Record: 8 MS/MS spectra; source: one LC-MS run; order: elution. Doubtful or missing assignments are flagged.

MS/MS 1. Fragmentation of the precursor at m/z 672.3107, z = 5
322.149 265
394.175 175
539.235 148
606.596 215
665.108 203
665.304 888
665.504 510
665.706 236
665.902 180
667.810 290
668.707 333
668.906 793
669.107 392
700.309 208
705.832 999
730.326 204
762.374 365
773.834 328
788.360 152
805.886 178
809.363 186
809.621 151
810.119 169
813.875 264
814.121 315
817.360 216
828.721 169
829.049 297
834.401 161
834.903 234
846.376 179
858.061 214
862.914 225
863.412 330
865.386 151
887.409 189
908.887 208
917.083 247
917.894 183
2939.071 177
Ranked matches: unassigned
Measured neutral mass: 3356.517 Da

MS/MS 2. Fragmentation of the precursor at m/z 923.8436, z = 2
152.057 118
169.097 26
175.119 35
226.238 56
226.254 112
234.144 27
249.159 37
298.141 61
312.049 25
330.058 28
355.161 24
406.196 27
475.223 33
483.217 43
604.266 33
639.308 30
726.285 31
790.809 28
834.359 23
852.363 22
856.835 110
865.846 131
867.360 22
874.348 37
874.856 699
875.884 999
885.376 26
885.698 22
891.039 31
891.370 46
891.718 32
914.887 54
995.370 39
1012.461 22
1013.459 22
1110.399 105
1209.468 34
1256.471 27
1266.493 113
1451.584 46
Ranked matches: no confident match
Measured neutral mass: 1845.673 Da

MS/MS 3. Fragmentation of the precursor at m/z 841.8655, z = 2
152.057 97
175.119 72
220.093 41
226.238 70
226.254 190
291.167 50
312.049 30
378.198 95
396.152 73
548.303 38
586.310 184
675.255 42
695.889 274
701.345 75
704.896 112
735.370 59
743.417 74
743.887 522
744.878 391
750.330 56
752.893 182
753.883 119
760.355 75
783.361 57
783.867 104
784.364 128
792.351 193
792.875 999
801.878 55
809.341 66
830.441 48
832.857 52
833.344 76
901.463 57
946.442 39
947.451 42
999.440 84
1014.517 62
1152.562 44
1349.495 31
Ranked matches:
1. LLHNRS[Phospho]ES[Phospho]PQWR, 60%
Measured neutral mass: 1681.716 Da
What each peak is: {"y1": 175.119, "y4": 586.310, "b6-H2O": 783.361, "b6-NH3": 784.364, "prec-H3PO4++": 792.875, "prec-H2O++": 832.857, "prec-NH3++": 833.344, "b8-H3PO4": 999.440}

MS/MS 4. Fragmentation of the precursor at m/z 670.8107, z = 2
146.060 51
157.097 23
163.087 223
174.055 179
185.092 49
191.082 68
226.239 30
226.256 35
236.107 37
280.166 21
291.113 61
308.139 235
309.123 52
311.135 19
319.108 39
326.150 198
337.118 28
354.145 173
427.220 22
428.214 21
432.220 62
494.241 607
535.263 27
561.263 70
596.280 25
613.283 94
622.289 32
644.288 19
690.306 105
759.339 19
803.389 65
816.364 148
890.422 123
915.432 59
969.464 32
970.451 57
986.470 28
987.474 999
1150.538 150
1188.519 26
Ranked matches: not identified
Measured neutral mass: 1339.607 Da

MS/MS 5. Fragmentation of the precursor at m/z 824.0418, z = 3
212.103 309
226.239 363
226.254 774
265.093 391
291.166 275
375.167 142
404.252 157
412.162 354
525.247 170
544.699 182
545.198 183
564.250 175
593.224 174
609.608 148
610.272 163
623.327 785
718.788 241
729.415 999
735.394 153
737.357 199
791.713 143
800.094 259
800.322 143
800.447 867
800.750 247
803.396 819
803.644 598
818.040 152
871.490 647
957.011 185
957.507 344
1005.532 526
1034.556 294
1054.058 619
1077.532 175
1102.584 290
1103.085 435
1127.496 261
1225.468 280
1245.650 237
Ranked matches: no peptide assigned
Measured neutral mass: 2469.104 Da

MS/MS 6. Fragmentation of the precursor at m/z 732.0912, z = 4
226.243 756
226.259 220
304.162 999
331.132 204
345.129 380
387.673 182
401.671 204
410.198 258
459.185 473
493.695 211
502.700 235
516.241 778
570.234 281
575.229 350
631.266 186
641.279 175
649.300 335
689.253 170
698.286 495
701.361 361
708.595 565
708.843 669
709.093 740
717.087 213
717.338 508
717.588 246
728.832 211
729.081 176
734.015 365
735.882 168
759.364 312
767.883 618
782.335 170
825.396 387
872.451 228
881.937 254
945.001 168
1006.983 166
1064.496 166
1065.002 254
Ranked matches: unassigned
Measured neutral mass: 2924.336 Da

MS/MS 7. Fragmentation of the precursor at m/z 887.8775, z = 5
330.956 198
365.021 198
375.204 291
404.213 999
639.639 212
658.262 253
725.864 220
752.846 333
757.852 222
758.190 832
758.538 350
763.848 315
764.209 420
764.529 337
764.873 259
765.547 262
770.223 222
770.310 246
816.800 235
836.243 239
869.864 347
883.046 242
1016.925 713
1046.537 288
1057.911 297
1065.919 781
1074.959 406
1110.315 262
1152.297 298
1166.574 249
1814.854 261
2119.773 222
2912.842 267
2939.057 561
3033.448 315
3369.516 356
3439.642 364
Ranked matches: unidentified
Measured neutral mass: 4434.351 Da

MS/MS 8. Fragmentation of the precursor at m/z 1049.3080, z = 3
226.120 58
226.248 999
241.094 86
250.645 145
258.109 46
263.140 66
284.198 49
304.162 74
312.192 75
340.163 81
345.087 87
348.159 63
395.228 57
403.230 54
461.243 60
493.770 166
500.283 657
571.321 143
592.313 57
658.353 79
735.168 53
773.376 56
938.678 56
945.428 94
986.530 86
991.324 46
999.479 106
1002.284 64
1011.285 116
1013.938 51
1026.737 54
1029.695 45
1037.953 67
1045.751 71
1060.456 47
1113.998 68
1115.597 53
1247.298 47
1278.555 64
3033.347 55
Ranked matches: unidentified
Measured neutral mass: 3144.902 Da

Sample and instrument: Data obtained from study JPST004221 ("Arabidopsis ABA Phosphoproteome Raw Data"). Sample organism: Arabidopsis thaliana. Sample conditions: strain: Col-0; genotype: wild type; material: shoot; treatment: abscisic acid (ABA); dose: 50 µM; time: 90 min; extract: phosphopeptide enrichment (HAMMOC). The sample was digested using trypsin. MS instrument: Q Exactive | fragmentation: HCD.